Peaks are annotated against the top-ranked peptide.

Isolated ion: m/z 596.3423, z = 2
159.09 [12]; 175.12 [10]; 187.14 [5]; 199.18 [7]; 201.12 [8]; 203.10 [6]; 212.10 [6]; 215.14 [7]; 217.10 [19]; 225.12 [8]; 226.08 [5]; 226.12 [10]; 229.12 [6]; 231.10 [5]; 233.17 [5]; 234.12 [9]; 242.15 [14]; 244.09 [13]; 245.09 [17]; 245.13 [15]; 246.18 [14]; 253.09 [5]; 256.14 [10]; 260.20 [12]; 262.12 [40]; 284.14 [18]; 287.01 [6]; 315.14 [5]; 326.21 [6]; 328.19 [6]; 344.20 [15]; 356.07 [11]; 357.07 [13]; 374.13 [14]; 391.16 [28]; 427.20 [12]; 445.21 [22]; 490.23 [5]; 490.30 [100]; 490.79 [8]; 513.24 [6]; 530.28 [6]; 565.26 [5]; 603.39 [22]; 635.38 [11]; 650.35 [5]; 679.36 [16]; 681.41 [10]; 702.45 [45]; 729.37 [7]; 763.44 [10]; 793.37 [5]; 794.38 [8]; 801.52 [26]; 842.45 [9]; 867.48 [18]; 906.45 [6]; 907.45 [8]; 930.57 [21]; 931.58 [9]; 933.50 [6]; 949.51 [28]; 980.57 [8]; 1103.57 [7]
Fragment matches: internal EV-CO at 201.12, internal NE-H2O at 226.08, internal EV at 229.12, a2 at 234.12, internal NE at 244.09, b2-NH3 at 245.09, internal PF at 245.13, y2 at 246.18, b2 at 262.12, internal EVV at 328.19, internal PFV at 344.20, b3-NH3 at 374.13, b3 at 391.16, b4 at 490.23, y4 at 490.30, y5 at 603.39, y6 at 702.45, y7 at 801.52, y8 at 930.57
Assignment: FNEVVIPFVK
Conf.: 99%
Modified residues: none
Formula: C59H90N12O14
Calculated monoisotopic mass: 1190.6699 Da
Precursor error: +0.1 ppm
Intensity explained: 49%
Bonds covered: 6 of 9
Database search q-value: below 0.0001
Taxon: Aquifex aeolicus
Measured neutral mass: 1190.670 Da

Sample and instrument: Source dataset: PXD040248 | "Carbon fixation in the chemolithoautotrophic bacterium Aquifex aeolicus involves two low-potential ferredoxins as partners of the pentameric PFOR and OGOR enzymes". Taxonomy: Aquifex aeolicus. Experimental condition: strain: VF5; material: cells; medium: SME mineral medium with thiosulfate under H2/CO2; time: late exponential phase; extract: total protein extract (5% SDS), S-Trap digestion. Enzyme: trypsin. These are HCD spectra acquired on Q Exactive.